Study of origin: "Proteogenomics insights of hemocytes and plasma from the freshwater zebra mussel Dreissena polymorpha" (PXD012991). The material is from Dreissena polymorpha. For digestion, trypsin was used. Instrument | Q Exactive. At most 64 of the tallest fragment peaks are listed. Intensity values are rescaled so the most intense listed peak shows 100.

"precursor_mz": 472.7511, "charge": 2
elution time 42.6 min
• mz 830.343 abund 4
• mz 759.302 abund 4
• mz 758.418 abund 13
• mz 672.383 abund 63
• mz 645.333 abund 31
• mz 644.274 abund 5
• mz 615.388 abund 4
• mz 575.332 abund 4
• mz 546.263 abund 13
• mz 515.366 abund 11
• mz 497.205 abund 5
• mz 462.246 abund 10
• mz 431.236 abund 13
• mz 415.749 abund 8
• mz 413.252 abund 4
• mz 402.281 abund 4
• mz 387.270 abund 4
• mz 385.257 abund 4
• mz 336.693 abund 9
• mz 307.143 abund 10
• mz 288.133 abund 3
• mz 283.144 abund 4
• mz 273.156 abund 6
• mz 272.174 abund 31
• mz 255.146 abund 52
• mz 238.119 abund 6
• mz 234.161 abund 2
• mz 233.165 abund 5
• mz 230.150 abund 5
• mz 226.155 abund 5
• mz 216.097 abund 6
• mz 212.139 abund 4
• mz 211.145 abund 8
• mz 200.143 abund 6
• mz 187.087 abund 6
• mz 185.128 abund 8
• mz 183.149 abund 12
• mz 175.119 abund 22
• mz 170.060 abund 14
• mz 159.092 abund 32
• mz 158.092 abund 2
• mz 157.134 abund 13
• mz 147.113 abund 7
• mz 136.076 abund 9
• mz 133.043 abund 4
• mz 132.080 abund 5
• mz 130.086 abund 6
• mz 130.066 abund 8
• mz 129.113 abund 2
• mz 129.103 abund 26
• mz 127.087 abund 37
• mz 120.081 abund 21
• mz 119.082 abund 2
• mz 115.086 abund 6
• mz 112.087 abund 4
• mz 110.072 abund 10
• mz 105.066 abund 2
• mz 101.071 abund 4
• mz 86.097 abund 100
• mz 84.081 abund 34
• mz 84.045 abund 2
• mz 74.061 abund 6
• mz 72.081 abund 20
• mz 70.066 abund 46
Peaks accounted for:
175.119	y1
431.236	y3
546.263	y4
645.333	y5
758.418	y6
158.092	y1-NH3
272.174	a2
72.081	immonium V
84.045	immonium Q-NH3
86.097	immonium L/I
101.071	immonium Q
112.087	immonium R-NH3
129.113	immonium R
159.092	immonium W
Peptide: WLVDQQR, 99%
Calculated monoisotopic mass: 943.4876 Da | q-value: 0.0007 | Precursor neutral mass: 943.488 Da